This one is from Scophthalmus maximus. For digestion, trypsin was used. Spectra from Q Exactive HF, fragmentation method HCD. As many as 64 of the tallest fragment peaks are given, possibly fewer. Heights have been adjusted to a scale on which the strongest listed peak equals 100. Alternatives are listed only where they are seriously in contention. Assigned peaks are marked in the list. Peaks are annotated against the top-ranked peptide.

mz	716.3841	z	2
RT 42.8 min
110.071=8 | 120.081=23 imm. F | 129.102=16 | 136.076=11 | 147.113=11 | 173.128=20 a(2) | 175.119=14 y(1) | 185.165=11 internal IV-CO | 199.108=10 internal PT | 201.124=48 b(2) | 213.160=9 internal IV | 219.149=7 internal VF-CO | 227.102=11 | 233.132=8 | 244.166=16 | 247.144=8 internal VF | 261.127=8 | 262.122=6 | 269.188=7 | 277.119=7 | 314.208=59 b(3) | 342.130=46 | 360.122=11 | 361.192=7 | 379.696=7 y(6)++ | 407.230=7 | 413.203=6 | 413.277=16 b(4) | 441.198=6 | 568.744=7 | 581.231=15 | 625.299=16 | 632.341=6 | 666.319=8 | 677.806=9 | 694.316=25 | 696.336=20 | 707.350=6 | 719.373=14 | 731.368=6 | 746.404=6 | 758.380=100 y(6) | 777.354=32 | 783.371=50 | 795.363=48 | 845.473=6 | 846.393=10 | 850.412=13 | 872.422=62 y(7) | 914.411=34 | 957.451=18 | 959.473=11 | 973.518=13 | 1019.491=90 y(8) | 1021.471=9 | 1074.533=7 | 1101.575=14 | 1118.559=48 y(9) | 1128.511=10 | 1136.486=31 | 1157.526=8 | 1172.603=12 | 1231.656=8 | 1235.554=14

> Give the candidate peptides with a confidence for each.
SLIVFNPTEQQR, 99%
Probably co-isolated: AAHGDEITPEDVMSAAM(ox)YPK/3 at m/z 716.99, with 147.113 [y(1)], 244.166 [y(2)], 407.230 [y(3)], 581.231 [b(6)], 625.299 [y(5)], 694.316 [b(7)], 696.336 [y(6)], 783.371 [y(7)], 795.363 [b(8)], 914.411 [y(8)], 1128.511 [y(10)], 1136.486 [b(11)], 1235.554 [b(12)]